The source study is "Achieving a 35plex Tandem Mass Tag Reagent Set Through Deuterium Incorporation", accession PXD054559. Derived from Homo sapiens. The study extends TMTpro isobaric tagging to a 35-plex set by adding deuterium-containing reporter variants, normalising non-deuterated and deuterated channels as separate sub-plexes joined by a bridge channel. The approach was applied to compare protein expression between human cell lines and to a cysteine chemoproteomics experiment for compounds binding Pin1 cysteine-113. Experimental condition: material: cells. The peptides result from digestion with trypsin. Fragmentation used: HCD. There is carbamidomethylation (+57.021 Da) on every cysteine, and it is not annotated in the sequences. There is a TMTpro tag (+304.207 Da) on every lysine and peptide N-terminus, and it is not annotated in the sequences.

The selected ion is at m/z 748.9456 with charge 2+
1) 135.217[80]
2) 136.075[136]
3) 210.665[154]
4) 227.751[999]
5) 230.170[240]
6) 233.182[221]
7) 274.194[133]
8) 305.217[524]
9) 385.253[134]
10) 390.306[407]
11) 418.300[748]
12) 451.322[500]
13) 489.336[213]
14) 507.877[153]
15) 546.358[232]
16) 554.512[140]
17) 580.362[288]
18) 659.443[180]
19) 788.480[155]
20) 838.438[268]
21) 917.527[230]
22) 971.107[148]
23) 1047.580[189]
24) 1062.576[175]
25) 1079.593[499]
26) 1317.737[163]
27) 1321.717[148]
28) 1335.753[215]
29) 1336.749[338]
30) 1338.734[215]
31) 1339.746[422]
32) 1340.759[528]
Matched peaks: 451.322 = y_1 +K, 580.362 = y_2 +E, 1079.593 = y_7, 418.300 = b_1 +I, 489.336 = b_2 +A, 546.358 = b_3 +G, 659.443 = b_4 +L, 788.480 = b_5 +E, 917.527 = b_6 +E, 1062.576 = y_7-NH3, 390.306 = a_1, 305.217 = whole tag
Proposed sequence: IAGLEEEK
Estimated confidence: near certain, 99%
Chemical formula: C54[13C]14H115N11[15N]4O21 | Calculated mass: 1495.8743 Da | Mass error: +1.6 ppm | Explained intensity: 45% | Cleavages seen: 7 of 7 | Protein: Golgin subfamily B member 1 (GOLGB1, Q14789) | Taxon: Homo sapiens | Observed mass: 1495.877 Da | Order not fixed by the main ion series: none